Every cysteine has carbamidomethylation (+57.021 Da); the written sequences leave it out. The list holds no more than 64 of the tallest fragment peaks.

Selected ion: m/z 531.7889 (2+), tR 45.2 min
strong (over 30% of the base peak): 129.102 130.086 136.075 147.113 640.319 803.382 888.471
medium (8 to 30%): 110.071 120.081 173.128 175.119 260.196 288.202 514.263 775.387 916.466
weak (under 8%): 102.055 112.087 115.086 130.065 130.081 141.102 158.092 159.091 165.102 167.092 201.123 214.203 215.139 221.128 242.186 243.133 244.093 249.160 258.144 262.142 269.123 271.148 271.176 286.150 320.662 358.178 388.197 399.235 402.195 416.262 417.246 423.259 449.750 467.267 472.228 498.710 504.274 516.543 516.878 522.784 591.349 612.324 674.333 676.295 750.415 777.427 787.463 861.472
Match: ERWPAYIK - confident, 99%
PTMs: none
Calculated mass: 1061.5658 Da
Explained intensity: 70%
Cleavages seen: 6 of 7
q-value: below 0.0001
Organism: Mus musculus
Neutral mass: 1061.563 Da
Order taken from the database: P4-A5
Marked peaks: y1 (147.11) | y2 (260.20) | y3 (423.26) | y5 (591.35) | y6 (777.43) | y7^2 (467.27) | b2 (286.15) | b3 (472.23) | b5 (640.32) | b5^2 (320.66) | b6 (803.38) | b6^2 (402.20) | b7 (916.47) | y1-H2O (129.10) | y1-NH3 (130.09) | y2-H2O (242.19) | b2-NH3 (269.12) | a1 (102.06) | a5 (612.32) | a6 (775.39) | a7 (888.47) | precursor-H2O^2 (522.78) | imm(R-NH3) (112.09) | imm(Y) (136.08) | imm(W) (159.09)

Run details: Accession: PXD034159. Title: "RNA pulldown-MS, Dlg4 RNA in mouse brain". The origin of the sample is Mus musculus. Conditions of this sample: material: brain lysate; extract: RNA pulldown eluate (biotin elution). Digestion protease: trypsin. Acquisition instrument: Q Exactive HF.